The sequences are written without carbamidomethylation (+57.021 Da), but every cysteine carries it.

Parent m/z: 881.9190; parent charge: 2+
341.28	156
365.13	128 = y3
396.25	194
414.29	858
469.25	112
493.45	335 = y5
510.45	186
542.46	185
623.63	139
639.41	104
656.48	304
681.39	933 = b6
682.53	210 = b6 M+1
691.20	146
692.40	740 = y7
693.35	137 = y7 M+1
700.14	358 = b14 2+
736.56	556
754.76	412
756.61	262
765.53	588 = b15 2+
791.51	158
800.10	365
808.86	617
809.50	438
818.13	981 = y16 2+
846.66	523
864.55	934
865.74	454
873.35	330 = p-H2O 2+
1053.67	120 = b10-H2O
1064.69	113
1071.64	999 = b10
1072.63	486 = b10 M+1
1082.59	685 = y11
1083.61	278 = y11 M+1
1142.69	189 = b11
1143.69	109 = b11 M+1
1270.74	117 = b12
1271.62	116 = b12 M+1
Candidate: KRHSGDFGADAQGAMSK
Confidence: 99%
Mods: none
Formula: C72H115N25O25S
Theoretical neutral mass: 1761.8217 Da
Share of listed intensity explained: 52%
Precursor neutral mass: 1761.823 Da

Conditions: The peptides result from digestion with trypsin. Expect fragment mass errors of up to 0.5 m/z.